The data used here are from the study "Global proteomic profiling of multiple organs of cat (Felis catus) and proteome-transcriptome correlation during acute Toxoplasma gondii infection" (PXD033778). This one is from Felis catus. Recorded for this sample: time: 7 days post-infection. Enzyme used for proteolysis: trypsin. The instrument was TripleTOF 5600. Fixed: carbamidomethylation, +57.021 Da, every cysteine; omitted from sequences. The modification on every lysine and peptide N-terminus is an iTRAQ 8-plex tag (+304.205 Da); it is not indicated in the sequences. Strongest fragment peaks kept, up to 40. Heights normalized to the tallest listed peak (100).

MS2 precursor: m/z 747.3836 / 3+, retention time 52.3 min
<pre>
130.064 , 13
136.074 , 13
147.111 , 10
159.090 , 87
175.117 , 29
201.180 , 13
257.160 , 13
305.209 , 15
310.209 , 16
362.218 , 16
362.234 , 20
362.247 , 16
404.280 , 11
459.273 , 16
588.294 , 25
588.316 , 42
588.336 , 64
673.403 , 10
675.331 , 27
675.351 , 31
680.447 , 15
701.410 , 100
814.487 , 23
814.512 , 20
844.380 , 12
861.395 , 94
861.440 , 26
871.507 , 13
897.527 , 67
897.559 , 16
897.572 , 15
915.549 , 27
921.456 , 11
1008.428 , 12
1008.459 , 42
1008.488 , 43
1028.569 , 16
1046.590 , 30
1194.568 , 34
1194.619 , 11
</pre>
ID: GPELLTMWFGESEANVR (0.99)
Molecular formula: C93[13C]7H154N25[15N]O30S; Precursor mass error: +1.8 ppm; Backbone bonds with an ion: 12 of 16; Protein's organism: Felis catus; Residues whose order the peaks leave open: P2-E3, G10-E11, A14-V16
Assignments:
- 159.090: immonium W
- 175.117: y1
- 257.160: y2-NH3
- 362.234: b1
- 459.273: y4
- 588.316: y5
- 588.336: b3
- 675.351: y6
- 701.410: b4
- 814.487: b5
- 844.380: y8-NH3
- 861.395: y8
- 897.527: b6-H2O
- 915.549: b6
- 1008.488: y9
- 1028.569: b7-H2O
- 1046.590: b7
- 1194.568: y10